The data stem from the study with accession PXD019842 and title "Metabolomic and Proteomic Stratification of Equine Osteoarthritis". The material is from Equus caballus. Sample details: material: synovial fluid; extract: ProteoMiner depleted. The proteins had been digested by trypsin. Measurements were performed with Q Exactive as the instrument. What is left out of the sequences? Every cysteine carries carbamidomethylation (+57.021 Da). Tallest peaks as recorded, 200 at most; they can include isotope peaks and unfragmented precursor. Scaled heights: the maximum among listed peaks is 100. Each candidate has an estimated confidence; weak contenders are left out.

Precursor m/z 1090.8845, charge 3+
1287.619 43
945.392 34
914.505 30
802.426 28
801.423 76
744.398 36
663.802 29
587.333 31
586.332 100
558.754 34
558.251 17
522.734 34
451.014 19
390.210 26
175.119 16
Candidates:
#1 QGAQSTQDEVAASAILTAQLDEELGGTPVQSR (90%)
Modifications: none; Elemental formula: C135H224N40O54; Calculated monoisotopic mass: 3269.6012 Da; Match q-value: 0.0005; Taxon: Equus caballus; Peptide ends: one end was not made by the enzyme
Fragment matches: 175.119 y1 +R, 390.210 y3 +QS, 586.332 y5 +PV, 744.398 y7 +GT, 801.423 y8 +G, 914.505 y9 +L, 1287.619 y12 +DEE, 945.392 b9, 587.333 y5 isotope, 802.426 y8 isotope